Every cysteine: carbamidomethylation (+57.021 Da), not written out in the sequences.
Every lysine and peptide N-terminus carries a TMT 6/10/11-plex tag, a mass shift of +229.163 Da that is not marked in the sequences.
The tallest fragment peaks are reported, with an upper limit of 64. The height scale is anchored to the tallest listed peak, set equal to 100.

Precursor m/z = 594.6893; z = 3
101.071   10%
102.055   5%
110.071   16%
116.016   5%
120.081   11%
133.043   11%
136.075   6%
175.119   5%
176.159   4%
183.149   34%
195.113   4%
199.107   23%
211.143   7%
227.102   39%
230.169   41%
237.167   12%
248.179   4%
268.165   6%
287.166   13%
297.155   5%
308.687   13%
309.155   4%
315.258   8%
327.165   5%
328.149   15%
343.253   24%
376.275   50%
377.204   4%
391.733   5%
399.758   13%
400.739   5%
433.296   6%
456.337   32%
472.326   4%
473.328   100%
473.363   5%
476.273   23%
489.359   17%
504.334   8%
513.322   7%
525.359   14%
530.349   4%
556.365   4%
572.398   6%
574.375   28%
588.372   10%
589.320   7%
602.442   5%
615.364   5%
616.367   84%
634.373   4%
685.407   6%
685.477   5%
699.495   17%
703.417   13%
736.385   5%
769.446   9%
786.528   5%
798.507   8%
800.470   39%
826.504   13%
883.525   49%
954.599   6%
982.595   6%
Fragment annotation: y1 +K (376.28) | y2 +P (473.33) | y2++ (237.17) | y3 +T (574.38) | y4 +E (703.42) | y5 +P (800.47) | y5++ (400.74) | b1 +I (343.25) | b2 +I (456.34) | b3 +C (616.37) | b5 +PI (826.50) | b6 +G (883.53) | b7 +V (982.60) | y3-H2O (556.37) | y4-H2O (685.41) | y5-H2O++ (391.73) | a1 (315.26) | a3 (588.37) | a5 (798.51) | a7 (954.60) | internal PI-CO (183.15) | internal TP (199.11) | internal PI (211.14) | internal PE (227.10) | internal PIG (268.17) | internal PET (328.15) | immonium E (102.06) | immonium C(cam) (133.04) | whole tag (230.17)
Suggested sequence: IICPIGVPETPK
Estimated probability: 0.99
Other possibilities: none
Formula: C76[13C]8H142N16[15N]2O21S; Precursor mass error: -3.7 ppm; Organism: Homo sapiens; Measured neutral mass: 1781.046 Da; Stretches of unproven order: P4-I5

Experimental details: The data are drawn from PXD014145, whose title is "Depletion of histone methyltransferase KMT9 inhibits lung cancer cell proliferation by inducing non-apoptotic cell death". The sample is from Homo sapiens. Recorded for this sample: strain: A549; material: cells; time: 3 days after transfection; medium: DMEM with 10% fetal calf serum; mixed conditions: siControl and siKMT9alpha knock-down, 4 replicates each. Proteolysis was carried out with trypsin. Acquired on Q Exactive with HCD.